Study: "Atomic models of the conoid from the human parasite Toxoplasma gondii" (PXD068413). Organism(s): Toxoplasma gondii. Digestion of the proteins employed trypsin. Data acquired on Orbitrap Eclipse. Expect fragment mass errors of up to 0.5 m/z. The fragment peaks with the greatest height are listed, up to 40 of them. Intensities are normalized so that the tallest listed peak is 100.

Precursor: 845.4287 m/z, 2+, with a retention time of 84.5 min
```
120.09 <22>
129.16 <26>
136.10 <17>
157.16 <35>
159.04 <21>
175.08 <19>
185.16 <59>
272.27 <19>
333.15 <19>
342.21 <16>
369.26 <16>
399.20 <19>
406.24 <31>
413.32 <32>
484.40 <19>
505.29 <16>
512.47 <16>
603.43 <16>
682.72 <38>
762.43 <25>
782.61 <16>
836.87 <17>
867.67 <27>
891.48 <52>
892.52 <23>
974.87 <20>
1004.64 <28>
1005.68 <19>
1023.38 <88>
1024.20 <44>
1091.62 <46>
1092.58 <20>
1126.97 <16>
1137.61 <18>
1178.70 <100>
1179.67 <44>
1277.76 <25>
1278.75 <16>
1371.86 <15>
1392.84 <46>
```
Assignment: ALLDVSSLEQEVAC(cam)R
Conf.: almost certain
PTMs: carbamidomethylation on C14; Error: +1.5 ppm; Matched intensity: 58%; Backbone bonds with an ion: 11 of 14; Source protein: Sec1 family protein (TGME49_271060, A0A125YXG7); Location: 405-419; Residues the ladder does not order: A1-L2, Q10-E11, A13-C14
Fragment assignments:
| m/z | ion |
|---|---|
| 175.08 | y1 |
| 406.24 | y3 |
| 505.29 | y4 |
| 762.43 | y6 |
| 891.48 | y7 |
| 1004.64 | y8 |
| 1091.62 | y9 |
| 1178.70 | y10 |
| 1277.76 | y11 |
| 1392.84 | y12 |
| 185.16 | b2 |
| 413.32 | b4 |
| 512.47 | b5 |
| 157.16 | a2 |
| 484.40 | a5 |
| 892.52 | y7 13C |
| 1005.68 | y8 13C |
| 1092.58 | y9 13C |
| 1179.67 | y10 13C |
| 1278.75 | y11 13C |